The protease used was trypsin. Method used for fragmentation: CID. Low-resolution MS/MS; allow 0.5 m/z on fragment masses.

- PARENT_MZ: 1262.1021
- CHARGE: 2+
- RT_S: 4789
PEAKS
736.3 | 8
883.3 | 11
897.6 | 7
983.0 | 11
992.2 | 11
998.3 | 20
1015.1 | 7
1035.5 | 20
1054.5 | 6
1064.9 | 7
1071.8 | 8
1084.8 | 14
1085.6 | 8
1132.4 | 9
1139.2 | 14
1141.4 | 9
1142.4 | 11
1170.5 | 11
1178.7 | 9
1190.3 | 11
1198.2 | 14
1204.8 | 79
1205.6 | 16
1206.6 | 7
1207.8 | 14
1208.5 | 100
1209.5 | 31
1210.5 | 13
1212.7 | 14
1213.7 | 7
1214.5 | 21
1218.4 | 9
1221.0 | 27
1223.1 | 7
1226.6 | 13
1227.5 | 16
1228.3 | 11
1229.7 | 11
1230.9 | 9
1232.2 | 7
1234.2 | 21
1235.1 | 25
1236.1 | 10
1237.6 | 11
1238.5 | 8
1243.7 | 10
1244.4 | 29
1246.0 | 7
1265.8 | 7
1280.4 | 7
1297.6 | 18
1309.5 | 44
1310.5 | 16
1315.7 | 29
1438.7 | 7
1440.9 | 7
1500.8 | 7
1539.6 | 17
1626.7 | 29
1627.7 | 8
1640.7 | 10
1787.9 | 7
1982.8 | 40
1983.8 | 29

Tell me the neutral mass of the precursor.
2522.190 Da, where the mass equals 2 times (m/z − 1.00728).

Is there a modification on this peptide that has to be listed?
Modifications to report: none.

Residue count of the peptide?
Residue count: 23.

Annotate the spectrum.
736.3 is y6+, 883.3 is y7+, 998.3 is y8+, 1208.5 is y10+, 1309.5 is y11+, 1438.7 is y12+, 1539.6 is y13+, 1626.7 is y14+, 1982.8 is y17+, 1035.5 is y18++, 1141.4 is y20++, 1198.2 is y21++, 1226.6 is y22++, 897.6 is b9+, 1214.5 is b12+, 1315.7 is b13+, 1640.7 is b16+, 1787.9 is b17+, 1132.4 is y20-H2O++, 1297.6 is b13-H2O+, 1209.5 is y10+ isotope, 1310.5 is y11+ isotope, 1627.7 is y14+ isotope, 1983.8 is y17+ isotope

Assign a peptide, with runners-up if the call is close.
AGILVSPMQSTETPLDFDDMEVK
How sure: 99%

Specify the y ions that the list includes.
y6, y7, y8, y10, y11, y12, y13, y14, y17, y18, y20, y21 and y22.

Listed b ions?
b9, b12, b13, b16 and b17.